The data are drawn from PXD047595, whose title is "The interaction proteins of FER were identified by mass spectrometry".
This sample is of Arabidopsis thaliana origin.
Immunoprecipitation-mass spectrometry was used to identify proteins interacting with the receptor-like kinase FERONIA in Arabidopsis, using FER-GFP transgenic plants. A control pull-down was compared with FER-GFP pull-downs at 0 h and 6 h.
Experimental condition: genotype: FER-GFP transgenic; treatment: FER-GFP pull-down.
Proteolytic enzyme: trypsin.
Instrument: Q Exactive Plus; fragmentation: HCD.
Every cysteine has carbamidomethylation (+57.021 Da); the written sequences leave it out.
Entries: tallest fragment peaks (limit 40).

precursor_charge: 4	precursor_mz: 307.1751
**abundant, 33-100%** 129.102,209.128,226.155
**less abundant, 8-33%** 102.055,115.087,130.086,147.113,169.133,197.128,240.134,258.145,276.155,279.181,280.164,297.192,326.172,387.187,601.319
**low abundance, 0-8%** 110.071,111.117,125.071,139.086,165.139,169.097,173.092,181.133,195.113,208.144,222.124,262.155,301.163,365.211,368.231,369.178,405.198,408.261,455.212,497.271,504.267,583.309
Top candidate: KPAAEKPVEEK (high, 99%)
Theoretical neutral mass: 1224.6714 Da
Share of listed intensity explained: 89%
Cleavages seen: 9 of 10
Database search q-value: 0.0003
Protein match: Histone H2B.6 (H2B, O23629)
Protein positions: 13-23
Taxon: Arabidopsis thaliana
Stretches of unproven order: K1-P2
Ion assignments:
  147.113 y1
  276.155 y2
  405.198 y3
  504.267 y4
  601.319 y5
  301.163 y5²⁺
  365.211 y6²⁺
  226.155 b2
  297.192 b3
  368.231 b4
  497.271 b5
  209.128 b6³⁺
  129.102 y1-H2O
  130.086 y1-NH3
  258.145 y2-H2O
  387.187 y3-H2O
  583.309 y5-H2O
  208.144 b2-H2O
  279.181 b3-H2O
  280.164 b3-NH3
  240.134 b5-H2O²⁺
  169.097 int(PA)
  169.133 int(PV-CO)
  197.128 int(PV)
  326.172 int(PVE)
  369.178 int(PAAE)
  455.212 int(PVEE)
  102.055 imm E